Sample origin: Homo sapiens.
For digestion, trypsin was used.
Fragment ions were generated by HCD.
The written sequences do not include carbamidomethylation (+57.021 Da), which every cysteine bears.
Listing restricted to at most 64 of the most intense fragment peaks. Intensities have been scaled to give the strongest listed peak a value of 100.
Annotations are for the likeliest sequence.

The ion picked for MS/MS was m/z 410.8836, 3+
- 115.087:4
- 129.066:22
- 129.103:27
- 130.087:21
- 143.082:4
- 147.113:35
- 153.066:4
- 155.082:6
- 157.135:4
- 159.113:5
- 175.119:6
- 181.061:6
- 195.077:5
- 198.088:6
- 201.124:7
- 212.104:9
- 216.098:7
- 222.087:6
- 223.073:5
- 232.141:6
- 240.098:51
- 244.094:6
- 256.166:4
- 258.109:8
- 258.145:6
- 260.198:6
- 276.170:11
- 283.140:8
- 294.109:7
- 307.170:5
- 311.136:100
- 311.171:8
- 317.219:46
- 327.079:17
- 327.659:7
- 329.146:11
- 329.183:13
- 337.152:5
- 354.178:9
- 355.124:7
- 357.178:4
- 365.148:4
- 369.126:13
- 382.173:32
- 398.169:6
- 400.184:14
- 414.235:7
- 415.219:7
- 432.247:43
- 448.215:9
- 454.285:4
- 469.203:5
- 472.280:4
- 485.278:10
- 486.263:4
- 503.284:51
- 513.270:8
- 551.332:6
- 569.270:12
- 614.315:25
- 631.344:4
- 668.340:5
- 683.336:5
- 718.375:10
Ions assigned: 311.136: b3-H2O+, 240.098: b2-H2O+, 503.284: y5+, 317.219: y3+, 432.247: y4+, 147.113: y1+, 382.173: b4-H2O+, 129.103: y1-H2O+, 614.315: y6-NH3+, 130.087: y1-NH3+, 400.184: b4+, 329.183: int LSQ, 329.146: b3+, 718.375: y7+, 513.270: b5+, 311.171: int LSQ-H2O, 258.109: b2+, 216.098: int SQ, 414.235: y4-H2O+, 415.219: y4-NH3+, 201.124: int LS, 198.088: int SQ-H2O, 244.094: int AN[+0.9840]G, 260.198: y2+, 159.113: y3++, 486.263: y5-NH3+, 115.087: int AA-CO, 143.082: int AA, 631.344: y6+, 256.166: int AAL, 357.178: int AN[+0.9840]GI
Sequence: EQAALSQAN[+0.9840]GIK - 0.99
Formula: C51H87N15O20
Calculated monoisotopic mass: 1229.6252 Da
Share of listed intensity explained: 70%
Cleavages seen: 10 of 11